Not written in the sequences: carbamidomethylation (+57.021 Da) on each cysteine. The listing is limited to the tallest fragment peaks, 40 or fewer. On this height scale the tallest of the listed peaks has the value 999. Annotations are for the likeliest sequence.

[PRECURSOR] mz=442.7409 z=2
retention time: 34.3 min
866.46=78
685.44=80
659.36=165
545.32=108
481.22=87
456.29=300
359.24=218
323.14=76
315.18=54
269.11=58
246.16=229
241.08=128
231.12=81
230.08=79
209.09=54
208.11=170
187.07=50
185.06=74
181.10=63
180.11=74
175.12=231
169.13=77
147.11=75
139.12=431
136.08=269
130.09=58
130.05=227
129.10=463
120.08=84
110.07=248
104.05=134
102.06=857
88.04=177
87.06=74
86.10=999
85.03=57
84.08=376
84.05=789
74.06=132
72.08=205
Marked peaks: Q-NH3 immonium 84.05, L/I immonium 86.10, N immonium 87.06, y1 175.12, b2-H2O 208.11, b2-NH3 209.09, y2 246.16, b3-NH3 323.14, y3 359.24, y4 545.32, y5 659.36
Match: QPNWIAR [99%]
Error: +0.9 ppm | Explained intensity: 38% | Cleavages seen: 5 of 6

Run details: Organism(s): Schistosoma mansoni. Conditions of this sample: material: esophageal fragment; time: adult, 45 days after mouse infection. For digestion, trypsin was used.